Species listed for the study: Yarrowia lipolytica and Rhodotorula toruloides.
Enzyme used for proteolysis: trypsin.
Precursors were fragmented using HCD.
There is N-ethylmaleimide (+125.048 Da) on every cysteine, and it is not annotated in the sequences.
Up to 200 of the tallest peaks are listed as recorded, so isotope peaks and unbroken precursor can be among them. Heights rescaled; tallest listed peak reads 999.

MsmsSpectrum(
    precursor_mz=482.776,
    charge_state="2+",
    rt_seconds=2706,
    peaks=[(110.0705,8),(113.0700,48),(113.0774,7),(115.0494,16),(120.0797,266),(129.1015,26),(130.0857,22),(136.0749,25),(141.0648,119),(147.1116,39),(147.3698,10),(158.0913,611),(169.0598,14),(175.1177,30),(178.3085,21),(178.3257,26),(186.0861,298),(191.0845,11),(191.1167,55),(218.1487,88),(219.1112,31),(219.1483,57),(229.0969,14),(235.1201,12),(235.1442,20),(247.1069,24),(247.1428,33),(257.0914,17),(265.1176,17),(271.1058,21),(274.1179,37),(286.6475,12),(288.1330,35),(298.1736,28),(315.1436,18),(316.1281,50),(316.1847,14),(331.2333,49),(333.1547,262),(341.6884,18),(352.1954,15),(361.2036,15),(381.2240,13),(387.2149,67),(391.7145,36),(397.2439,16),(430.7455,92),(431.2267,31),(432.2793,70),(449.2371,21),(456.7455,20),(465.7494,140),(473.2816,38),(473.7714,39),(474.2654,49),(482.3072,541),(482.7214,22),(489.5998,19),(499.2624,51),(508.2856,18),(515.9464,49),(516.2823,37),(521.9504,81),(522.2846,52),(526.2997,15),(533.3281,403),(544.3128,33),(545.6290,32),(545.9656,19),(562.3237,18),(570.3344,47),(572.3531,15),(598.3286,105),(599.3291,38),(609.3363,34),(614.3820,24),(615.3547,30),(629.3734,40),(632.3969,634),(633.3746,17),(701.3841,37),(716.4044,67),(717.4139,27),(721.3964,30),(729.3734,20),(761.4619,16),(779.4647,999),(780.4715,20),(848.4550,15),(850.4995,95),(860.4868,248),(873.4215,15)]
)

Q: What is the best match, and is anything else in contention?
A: NAFVTTLAK, 0.99

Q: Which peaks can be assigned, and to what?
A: [(120.0797, "imm(F)"), (129.1015, "y1-H2O"), (130.0857, "y1-NH3"), (147.1116, "y1"), (158.0913, "a2"), (169.0598, "b2-NH3"), (186.0861, "b2"), (191.1167, "int AF-CO"), (218.1487, "y2"), (219.1112, "int AF"), (219.1483, "int FV-CO"), (247.1428, "int FV"), (298.1736, "int TTL-H2O"), (315.1436, "b3-H2O"), (316.1281, "b3-NH3"), (316.1847, "int TTL"), (331.2333, "y3"), (333.1547, "b3"), (432.2793, "y4"), (449.2371, "int FVTT"), (473.7714, "p-H2O++"), (474.2654, "p-NH3++"), (533.3281, "y5"), (614.3820, "y6-H2O"), (632.3969, "y6"), (761.4619, "y7-H2O"), (779.4647, "y7"), (780.4715, "y7 isotope"), (850.4995, "y8")]

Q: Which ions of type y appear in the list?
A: y1, y2, y3, y4, y5, y6, y7 and y8.

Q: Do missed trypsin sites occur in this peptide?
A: None were missed.